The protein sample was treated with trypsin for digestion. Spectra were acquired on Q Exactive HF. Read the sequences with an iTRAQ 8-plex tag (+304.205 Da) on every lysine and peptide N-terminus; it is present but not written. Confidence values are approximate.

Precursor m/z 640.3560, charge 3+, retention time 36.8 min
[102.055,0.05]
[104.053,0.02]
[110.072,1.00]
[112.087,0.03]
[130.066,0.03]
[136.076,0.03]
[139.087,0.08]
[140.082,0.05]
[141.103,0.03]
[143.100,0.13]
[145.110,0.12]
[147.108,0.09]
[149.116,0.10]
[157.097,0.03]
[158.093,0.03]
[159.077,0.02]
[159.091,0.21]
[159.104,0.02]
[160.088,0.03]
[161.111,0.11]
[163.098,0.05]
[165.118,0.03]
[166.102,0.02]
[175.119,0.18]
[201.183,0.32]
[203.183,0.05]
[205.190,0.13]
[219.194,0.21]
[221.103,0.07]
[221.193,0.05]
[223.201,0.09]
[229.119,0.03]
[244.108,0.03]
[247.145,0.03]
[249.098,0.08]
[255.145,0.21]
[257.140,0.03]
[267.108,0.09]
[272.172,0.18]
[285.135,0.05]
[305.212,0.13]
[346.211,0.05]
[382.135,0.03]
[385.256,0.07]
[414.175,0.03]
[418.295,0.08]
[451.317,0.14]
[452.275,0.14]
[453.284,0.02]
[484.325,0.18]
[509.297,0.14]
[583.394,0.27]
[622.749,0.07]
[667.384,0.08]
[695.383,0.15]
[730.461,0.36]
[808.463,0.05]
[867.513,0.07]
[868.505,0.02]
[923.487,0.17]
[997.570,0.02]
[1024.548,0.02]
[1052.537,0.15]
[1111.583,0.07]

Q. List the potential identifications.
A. FGWIDEHFVVIPR, confident, 99%

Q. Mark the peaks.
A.
- 175.119: y_1
- 272.172: y_2
- 385.256: y_3
- 484.325: y_4
- 583.394: y_5
- 730.461: y_6
- 867.513: y_7
- 1111.583: y_9
- 452.275: b_1
- 509.297: b_2
- 695.383: b_3
- 808.463: b_4
- 923.487: b_5
- 1052.537: b_6
- 158.093: y_1-NH3
- 255.145: y_2-NH3
- 667.384: a_3
- 229.119: internal ID
- 244.108: internal GW
- 247.145: internal FV
- 249.098: internal EH-H2O
- 257.140: internal HF-CO
- 267.108: internal EH
- 285.135: internal HF
- 346.211: internal FVV
- 382.135: internal DEH
- 414.175: internal EHF
- 102.055: imm E
- 110.072: imm H
- 112.087: imm R-NH3
- 159.091: imm W
- 305.212: whole tag

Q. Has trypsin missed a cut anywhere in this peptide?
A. None.

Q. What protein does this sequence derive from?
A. Lymphatic vessel endothelial hyaluronan receptor 1 (A0A3Q1GNQ6), residues 92 to 104.